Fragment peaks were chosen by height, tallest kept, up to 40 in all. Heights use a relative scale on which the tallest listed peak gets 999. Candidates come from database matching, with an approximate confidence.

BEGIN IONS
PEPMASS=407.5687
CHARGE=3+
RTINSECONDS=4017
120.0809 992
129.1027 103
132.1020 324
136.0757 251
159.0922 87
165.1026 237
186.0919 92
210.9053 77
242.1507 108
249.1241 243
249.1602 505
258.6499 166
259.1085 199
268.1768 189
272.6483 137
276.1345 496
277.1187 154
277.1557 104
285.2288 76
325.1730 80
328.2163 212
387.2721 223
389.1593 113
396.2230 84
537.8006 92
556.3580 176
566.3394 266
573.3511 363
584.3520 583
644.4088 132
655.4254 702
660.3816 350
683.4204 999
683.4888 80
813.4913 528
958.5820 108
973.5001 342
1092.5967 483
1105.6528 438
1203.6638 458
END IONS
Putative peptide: KRFESWRVL - very strong, 99%
Elemental formula: C57H89N17O13
Calculated mass: 1219.6826 Da
Bonds covered: 5 of 8
Order not fixed by the main ion series: R2-E4, R7-V8
Annotation: Imm-F at 120.0809, y1 at 132.1020, Imm-W at 159.0922, b2-NH3 at 268.1768, b4-NH3²⁺ at 272.6483, y3 at 387.2721, y8-H2O²⁺ at 537.8006, y4 at 573.3511, y5 at 660.3816, b7-NH3 at 973.5001, y8 at 1092.5967

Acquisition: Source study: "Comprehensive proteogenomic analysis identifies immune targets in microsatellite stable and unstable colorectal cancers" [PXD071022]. Organism: Homo sapiens. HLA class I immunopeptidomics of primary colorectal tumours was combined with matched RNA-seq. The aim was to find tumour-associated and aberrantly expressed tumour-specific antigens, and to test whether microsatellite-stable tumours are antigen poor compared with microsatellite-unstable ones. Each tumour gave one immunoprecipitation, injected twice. The sample: material: primary tumor tissue (colon); clinical group: colorectal adenocarcinoma; extract: HLA class I peptides (W6/32 immunoprecipitation). The spectra come from peptides that were not subjected to protease digestion. The instrument used was Orbitrap Ascend.